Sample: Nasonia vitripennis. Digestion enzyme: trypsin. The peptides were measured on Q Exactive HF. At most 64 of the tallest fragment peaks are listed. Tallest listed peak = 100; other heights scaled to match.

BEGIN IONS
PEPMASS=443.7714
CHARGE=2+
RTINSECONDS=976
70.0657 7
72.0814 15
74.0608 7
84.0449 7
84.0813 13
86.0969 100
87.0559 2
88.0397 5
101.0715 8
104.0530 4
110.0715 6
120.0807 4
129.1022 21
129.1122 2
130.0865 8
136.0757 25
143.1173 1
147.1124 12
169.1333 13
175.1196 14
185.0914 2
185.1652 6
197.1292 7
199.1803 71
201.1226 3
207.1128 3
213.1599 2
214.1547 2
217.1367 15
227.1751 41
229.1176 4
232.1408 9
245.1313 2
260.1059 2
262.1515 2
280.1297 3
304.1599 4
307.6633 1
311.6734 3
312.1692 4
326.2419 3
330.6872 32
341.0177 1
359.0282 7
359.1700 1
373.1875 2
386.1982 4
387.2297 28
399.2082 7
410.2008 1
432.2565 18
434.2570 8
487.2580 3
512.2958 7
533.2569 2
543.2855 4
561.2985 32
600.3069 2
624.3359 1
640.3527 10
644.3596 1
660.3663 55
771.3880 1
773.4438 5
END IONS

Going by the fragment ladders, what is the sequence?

Precursor neutral mass is 885.528 Da (m/z 443.7714, charge state 2+).

Beginning at water plus a proton (19.018), read the y ions from the C-terminus:
y1 175.1196: +156.1018 = R
y2 304.1599: +129.0403 = E
y3 432.2565: +128.0966 = K
y4 561.2985: +129.0420 = E
y5 660.3663: +99.0678 = V
y6 773.4438: +113.0775 = L/I
Subtracting the last y ion from MH+: 113.09 = L/I

b ions in order from the N-terminus, measured from a proton (1.007):
b2 227.1751: +226.1678 = a gap consistent with L/I + L/I
b3 326.2419: +99.0668 = V

LLVEKER is the matched peptide, and its calculated mass is 885.528 Da. These steps cannot tell L from I.

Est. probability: 99%
Ions assigned:
| m/z | ion |
|---|---|
| 72.0814 | V immonium |
| 84.0449 | E-H2O immonium |
| 84.0813 | K-NH3 immonium |
| 86.0969 | L/I immonium |
| 129.1122 | R immonium |
| 175.1196 | y1 |
| 185.1652 | internal-LV-CO |
| 199.1803 | a2 |
| 201.1226 | internal-VE-CO |
| 213.1599 | internal-LV |
| 227.1751 | b2 |
| 229.1176 | internal-VE |
| 304.1599 | y2 |
| 326.2419 | b3 |
| 330.6872 | y5(2+) |
| 387.2297 | y6(2+) |
| 432.2565 | y3 |
| 543.2855 | y4-H2O |
| 561.2985 | y4 |
| 660.3663 | y5 |
| 773.4438 | y6 |
Probably mixed in: IMQIHSR/2 at m/z 442.74, with b2 245.1313, y2 262.1515, b3 373.1875, y3 399.2082, y4 512.2958, y5 640.3527, y6 771.3880